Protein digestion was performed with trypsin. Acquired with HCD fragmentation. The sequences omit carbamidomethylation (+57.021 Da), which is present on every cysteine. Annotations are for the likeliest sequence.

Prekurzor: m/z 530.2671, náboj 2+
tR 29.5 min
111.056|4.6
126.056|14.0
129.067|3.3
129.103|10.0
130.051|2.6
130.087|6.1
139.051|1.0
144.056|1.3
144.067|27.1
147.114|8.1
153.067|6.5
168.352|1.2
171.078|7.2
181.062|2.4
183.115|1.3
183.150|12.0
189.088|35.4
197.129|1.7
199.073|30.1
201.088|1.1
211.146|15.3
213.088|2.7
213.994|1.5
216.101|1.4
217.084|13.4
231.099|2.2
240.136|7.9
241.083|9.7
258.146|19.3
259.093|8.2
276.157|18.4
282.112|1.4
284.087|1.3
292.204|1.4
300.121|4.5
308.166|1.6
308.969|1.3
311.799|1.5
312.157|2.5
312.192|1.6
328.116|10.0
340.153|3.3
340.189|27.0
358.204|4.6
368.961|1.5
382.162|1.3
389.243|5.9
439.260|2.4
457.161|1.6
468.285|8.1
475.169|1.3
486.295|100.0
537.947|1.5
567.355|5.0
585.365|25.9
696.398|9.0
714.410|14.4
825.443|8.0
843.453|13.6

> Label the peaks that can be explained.
147.114 y1
276.157 y2
389.243 y3
486.295 y4
585.365 y5
714.410 y6
843.453 y7
217.084 b2
475.169 b4
129.103 y1-H2O
130.087 y1-NH3
258.146 y2-H2O
468.285 y4-H2O
567.355 y5-H2O
696.398 y6-H2O
825.443 y7-H2O
199.073 b2-H2O
328.116 b3-H2O
457.161 b4-H2O
189.088 a2
183.150 internal PL-CO
197.129 internal VP
211.146 internal PL
213.088 internal TQ[+0.9840]-H2O
231.099 internal TQ[+0.9840]
241.083 internal Q[+0.9840]E-H2O
259.093 internal Q[+0.9840]E
340.189 internal PLE
439.260 internal EVPL

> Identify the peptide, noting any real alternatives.
DTQ[+0.9840]EVPLEK
Conf.: 99%

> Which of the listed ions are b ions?
b2 and b4.